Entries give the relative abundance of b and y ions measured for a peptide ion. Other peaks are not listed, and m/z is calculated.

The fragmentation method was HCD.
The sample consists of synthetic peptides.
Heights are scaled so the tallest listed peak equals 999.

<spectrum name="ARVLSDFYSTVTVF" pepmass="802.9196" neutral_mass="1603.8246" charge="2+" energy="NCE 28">
<mzs>166.086 228.146 265.155 327.214 366.202 395.216 440.298 465.271 476.748 520.264 527.330 566.318 570.788 620.322 642.357 670.846 720.380 789.425 952.489 1039.521 1140.568 1239.637 1340.684 1439.753</mzs>
<intensities>375 71 785 125 214 89 285 54 482 214 107 36 143 89 357 910 54 714 999 820 731 839 535 54</intensities>
<ann>"y1" "b2" "y2" "b3" "y3" "b7 2+" "b4" "y4" "b8 2+" "b9 2+" "b5" "y5" "b10 2+" "b11 2+" "b6" "b12 2+" "b13 2+" "b7" "b8" "b9" "b10" "b11" "b12" "b13"</ann>
</spectrum>

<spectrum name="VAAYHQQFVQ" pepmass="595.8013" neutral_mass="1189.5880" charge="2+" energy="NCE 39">
<mzs>147.076 171.113 242.150 246.145 399.698 405.213 542.272 670.331 798.389 945.458</mzs>
<intensities>999 270 80 180 30 20 200 240 320 130</intensities>
<ann>"y1" "b2" "b3" "y2" "b7 2+" "b4" "b5" "b6" "b7" "b8"</ann>
</spectrum>

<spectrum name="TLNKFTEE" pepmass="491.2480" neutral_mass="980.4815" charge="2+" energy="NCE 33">
<mzs>148.060 215.139 277.103 329.182 457.277 525.219 604.345 653.314 705.393 767.357 834.436 880.441</mzs>
<intensities>500 460 80 40 50 130 130 220 90 999 40 80</intensities>
<ann>"y1" "b2" "y2" "b3" "b4" "y4" "b5" "y5" "b6" "y6" "b7" "y7"</ann>
</spectrum>

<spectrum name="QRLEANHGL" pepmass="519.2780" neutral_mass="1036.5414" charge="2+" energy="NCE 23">
<mzs>189.123 285.167 326.182 425.220 440.225 453.731 511.262 527.294 598.331 712.374 753.389 849.433</mzs>
<intensities>40 10 110 529 40 519 999 70 40 350 20 40</intensities>
<ann>"y2" "b2" "y3" "b7 2+" "y4" "b8 2+" "y5" "b4" "b5" "b6" "y7" "b7"</ann>
</spectrum>